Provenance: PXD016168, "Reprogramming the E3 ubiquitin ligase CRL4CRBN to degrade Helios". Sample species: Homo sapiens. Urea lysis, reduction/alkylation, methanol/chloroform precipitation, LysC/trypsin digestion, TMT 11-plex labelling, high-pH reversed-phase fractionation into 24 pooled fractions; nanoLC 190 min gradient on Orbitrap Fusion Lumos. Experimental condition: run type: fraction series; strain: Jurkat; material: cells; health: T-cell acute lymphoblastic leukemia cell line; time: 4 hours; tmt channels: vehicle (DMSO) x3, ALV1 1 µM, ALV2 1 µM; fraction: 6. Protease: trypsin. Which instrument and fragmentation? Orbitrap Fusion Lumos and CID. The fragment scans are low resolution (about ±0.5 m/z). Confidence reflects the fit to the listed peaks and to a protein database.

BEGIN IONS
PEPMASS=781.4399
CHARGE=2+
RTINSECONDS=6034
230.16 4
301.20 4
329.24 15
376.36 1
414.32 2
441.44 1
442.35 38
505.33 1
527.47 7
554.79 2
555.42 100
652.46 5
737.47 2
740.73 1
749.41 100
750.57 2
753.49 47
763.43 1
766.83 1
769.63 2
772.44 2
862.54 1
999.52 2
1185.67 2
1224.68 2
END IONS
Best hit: [TMT6plex]-M[Oxidation]SVWLQQGVLR
Certainty: very likely
Next best: nothing close
Formula: C67[13C]4H117N18[15N]O18S
Calculated monoisotopic mass: 1560.8649 Da
Matched intensity: 60%
Backbone bonds with an ion: 4 of 10
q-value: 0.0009
Stretches of unproven order: S2-V3, Q6-R11
Peak labels:
m/z 999.52: y8
m/z 1185.67: y10
m/z 749.41: b4
m/z 862.54: b5
m/z 555.42: y5-17
m/z 750.57: b4 M+1